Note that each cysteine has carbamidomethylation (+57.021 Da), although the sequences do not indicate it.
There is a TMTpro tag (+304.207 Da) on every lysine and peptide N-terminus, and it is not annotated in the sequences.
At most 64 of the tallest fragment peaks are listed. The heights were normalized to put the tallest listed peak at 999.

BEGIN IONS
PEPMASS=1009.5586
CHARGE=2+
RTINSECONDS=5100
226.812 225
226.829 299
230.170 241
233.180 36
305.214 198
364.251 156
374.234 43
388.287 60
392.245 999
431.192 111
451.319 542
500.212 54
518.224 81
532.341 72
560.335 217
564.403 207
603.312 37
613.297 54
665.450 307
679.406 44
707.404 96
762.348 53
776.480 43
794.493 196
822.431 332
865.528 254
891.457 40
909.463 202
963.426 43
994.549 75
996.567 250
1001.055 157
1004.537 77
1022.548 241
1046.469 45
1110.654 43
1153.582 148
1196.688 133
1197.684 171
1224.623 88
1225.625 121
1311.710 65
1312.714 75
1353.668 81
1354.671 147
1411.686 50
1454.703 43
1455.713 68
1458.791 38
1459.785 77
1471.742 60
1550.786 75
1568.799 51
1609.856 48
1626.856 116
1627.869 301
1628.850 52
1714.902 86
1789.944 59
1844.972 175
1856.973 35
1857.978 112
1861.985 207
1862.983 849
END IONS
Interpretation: SPAFDSIMAETLK
P(correct): 99%
Molecular formula: C78[13C]14H150N16[15N]4O27S
Precursor error: -1.2 ppm
Share of listed intensity explained: 61%
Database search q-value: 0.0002
Measured neutral mass: 2017.103 Da
Residues whose order the peaks leave open: P2-A3
Explained peaks: 305.214 (whole tag); 364.251 (a1); 392.245 (b1); 431.192 (internal PAFD); 451.319 (y1); 518.224 (internal PAFDS); 532.341 (a3); 560.335 (b3); 564.403 (y2); 665.450 (y3); 679.406 (a4); 707.404 (b4); 776.480 (y4-H2O); 794.493 (y4); 822.431 (b5); 865.528 (y5); 891.457 (b6-H2O); 909.463 (b6); 994.549 (a7); 996.567 (y6); 1004.537 (b7-H2O); 1022.548 (b7); 1153.582 (b8); 1196.688 (y8); 1197.684 (y8 isotope); 1224.623 (b9); 1225.625 (b9 isotope); 1311.710 (y9); 1312.714 (y9 isotope); 1353.668 (b10); 1454.703 (b11); 1455.713 (b11 isotope); 1458.791 (y10); 1609.856 (y12-NH3); 1626.856 (y12)

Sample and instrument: Digested with trypsin. The experiment used Orbitrap Fusion Lumos as its mass spectrometer.